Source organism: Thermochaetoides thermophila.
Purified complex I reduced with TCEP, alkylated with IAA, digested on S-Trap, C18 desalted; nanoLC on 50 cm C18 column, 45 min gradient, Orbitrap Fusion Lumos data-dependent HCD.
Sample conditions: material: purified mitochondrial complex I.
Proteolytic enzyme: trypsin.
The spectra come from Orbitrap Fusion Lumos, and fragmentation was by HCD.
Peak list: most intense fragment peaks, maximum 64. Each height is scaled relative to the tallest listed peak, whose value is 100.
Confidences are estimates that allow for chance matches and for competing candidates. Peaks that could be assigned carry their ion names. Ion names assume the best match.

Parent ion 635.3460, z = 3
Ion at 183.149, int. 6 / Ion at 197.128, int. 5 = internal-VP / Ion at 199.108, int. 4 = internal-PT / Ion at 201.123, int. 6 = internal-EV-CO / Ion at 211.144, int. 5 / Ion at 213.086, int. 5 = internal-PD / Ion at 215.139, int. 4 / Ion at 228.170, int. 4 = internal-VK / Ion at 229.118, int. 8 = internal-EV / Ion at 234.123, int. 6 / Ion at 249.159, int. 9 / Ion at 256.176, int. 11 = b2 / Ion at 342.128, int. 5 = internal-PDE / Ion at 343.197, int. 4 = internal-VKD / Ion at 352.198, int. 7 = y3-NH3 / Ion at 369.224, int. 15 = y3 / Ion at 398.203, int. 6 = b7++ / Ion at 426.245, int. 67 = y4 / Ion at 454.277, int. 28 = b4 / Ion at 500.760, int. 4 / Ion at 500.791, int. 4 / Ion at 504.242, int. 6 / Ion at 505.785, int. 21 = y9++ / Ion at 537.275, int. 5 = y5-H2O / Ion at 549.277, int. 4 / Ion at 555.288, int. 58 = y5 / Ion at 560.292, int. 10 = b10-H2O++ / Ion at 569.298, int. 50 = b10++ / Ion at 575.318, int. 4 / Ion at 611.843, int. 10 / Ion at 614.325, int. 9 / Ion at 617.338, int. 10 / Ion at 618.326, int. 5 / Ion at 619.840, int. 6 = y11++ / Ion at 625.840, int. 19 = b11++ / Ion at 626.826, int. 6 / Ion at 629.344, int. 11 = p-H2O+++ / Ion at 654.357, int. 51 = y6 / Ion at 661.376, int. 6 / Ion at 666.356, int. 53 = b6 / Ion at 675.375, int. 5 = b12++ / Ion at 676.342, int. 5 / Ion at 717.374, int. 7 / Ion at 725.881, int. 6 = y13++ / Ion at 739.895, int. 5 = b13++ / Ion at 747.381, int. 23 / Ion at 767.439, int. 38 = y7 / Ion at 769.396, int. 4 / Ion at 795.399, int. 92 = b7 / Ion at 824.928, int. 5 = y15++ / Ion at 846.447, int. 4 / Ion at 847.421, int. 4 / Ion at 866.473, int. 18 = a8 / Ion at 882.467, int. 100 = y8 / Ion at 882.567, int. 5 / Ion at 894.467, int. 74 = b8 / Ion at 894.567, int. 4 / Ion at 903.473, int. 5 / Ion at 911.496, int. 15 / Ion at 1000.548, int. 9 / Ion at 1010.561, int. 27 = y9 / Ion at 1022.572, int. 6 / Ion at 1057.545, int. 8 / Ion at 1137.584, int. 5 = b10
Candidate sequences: {"RVPTPDEVKDLVEGPPR": "firm, 99%"}
Modifications: none; Elemental formula: C83H138N24O27; Theoretical neutral mass: 1903.0163 Da; Share of listed intensity explained: 81%; Bond coverage: 11 of 16; Taxon: Chaetomium thermophilum; Precursor neutral mass: 1903.016 Da